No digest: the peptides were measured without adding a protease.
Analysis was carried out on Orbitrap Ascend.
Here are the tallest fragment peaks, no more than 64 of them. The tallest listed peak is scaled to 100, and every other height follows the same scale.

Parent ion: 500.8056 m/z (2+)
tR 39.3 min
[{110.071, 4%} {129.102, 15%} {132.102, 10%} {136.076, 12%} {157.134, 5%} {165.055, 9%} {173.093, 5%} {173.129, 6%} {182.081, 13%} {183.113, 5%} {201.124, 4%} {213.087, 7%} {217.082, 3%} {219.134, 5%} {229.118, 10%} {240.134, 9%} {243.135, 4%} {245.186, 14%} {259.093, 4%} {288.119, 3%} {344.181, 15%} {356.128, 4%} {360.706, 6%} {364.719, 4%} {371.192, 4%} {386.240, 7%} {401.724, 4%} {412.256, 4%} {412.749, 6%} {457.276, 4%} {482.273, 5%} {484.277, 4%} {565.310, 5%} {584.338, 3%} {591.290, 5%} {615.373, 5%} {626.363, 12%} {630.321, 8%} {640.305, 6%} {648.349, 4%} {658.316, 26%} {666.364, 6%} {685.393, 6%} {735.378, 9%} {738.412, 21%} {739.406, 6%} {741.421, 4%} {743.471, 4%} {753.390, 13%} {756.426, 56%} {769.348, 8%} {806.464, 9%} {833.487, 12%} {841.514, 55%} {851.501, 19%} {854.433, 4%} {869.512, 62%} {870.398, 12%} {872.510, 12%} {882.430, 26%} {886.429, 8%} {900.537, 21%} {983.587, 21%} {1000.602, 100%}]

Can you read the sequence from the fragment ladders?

Given a precursor m/z of 500.8056 and a charge of 2+, the neutral mass equals 999.597 Da.

Start at 19.018 (water plus a proton) and follow the y series from the C-terminus:
y1 132.102: +113.084 = L/I
y2 245.186: +113.084 = L/I
y 615.373: +370.187 = residues not identified by this step
y 743.471: +128.098 = K
y 872.510: +129.039 = E
Gap between the last y ion and the whole peptide (MH+): 128.09 = K

Start at 1.007 (a proton) and follow the b series from the N-terminus:
b 386.240: +385.233 = residues not identified by this step
b 584.338: +198.098 = perhaps P + T (order unknown)
b 685.393: +101.055 = T
b 756.426: +71.033 = A
b 869.512: +113.086 = L/I
Delta mass, final b ion to full peptide (MH+ minus water): 113.08 = L/I

So far the sequence reads KEK[198.098 Da]TALL, with masses in place of the unread parts. Leu and Ile weigh the same, so both are written L.

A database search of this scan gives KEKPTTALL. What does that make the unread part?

PT accounts for the 198.098 gap (calc. 198.100).
Calculated mass 999.596 Da; observed 999.597 Da.

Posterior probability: 99%
Ions assigned: 132.10 y1; 245.19 y2; 615.37 y6; 743.47 y7; 872.51 y8; 386.24 b3; 584.34 b5; 685.39 b6; 756.43 b7; 869.51 b8; 240.13 b2-18; 738.41 b7-18; 739.41 b7-17; 851.50 b8-18; 841.51 a8; 1000.60 precursor; 371.19 internal PTTA; 484.28 internal PTTAL
Likely interfering peptide: LPRDPSSEV, 2+, precursor 500.26. Ions: 482.27 b4; 753.39 b7; 882.43 b8; 886.43 y8